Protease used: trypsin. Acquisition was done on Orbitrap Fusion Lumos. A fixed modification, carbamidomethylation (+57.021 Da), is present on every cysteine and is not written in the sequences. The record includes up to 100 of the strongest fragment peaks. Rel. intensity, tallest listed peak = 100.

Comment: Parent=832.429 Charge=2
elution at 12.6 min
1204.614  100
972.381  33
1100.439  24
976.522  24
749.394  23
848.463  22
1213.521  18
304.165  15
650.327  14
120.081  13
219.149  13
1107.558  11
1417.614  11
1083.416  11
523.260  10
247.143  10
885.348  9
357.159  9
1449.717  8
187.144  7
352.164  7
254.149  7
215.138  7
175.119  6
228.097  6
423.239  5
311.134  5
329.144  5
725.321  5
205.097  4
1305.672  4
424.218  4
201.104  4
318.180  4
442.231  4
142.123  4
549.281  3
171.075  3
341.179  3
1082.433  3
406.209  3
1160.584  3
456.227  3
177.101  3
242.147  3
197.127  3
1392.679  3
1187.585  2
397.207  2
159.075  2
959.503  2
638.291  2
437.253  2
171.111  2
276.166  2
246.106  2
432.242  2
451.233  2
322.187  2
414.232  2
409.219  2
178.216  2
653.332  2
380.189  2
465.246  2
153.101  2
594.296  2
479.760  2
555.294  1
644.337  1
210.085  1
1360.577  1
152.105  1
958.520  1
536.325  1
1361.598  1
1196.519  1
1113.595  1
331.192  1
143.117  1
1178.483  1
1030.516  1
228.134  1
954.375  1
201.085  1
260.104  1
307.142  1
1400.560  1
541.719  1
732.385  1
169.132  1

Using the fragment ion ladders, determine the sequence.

The precursor, m/z 832.429 with charge state 2+, has neutral mass 1662.843 Da.

y fragments, read from the C-terminus, starting with one water and one proton (19.018):
y1 175.119: +156.101 = R
y2 276.166: +101.047 = T
y4 549.281: +273.115 = a gap consistent with C(+57.02) + L/I, or S + W
y5 650.327: +101.046 = T
y6 749.394: +99.067 = V
y7 848.463: +99.069 = V
y8 976.522: +128.059 = Q
y9 1107.558: +131.036 = M
y10 1204.614: +97.056 = P
y11 1305.672: +101.058 = T
y13 1449.717: +144.045 = a gap consistent with G + S
Step from the last y ion to MH+: 214.13 = a gap consistent with L/I + T

Partial sequence: [gap 214.13][gap 144.045]TPMQVVT[gap 273.115]TR.

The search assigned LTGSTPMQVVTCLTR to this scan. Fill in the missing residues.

The gap of 214.13 is LT, calculated 214.132.
The gap of 144.045 is GS, calculated 144.053.
The gap of 273.115 is C(cam)L, calculated 273.115.
Its calculated mass is 1662.843 Da, and the precursor gives 1662.843.

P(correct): 0.99
Marked peaks: {"159.075": "TG internal", "175.119": "y1", "187.144": "a2", "197.127": "b2-H2O", "215.138": "b2", "228.097": "TGS-H2O internal", "228.134": "QV internal", "246.106": "TGS internal", "254.149": "b3-H2O", "260.104": "MQ internal", "276.166": "y2", "341.179": "b4-H2O", "357.159": "PMQ internal", "442.231": "b5-H2O", "456.227": "PMQV internal", "479.760": "y8-H2O++", "549.281": "y4", "555.294": "PMQVV internal", "594.296": "y10-NH3++", "650.327": "y5", "653.332": "y11++", "749.394": "y6", "848.463": "y7", "958.520": "y8-H2O", "959.503": "y8-NH3", "976.522": "y8", "1107.558": "y9", "1187.585": "y10-NH3", "1204.614": "y10", "1305.672": "y11", "1392.679": "y12", "1449.717": "y13"}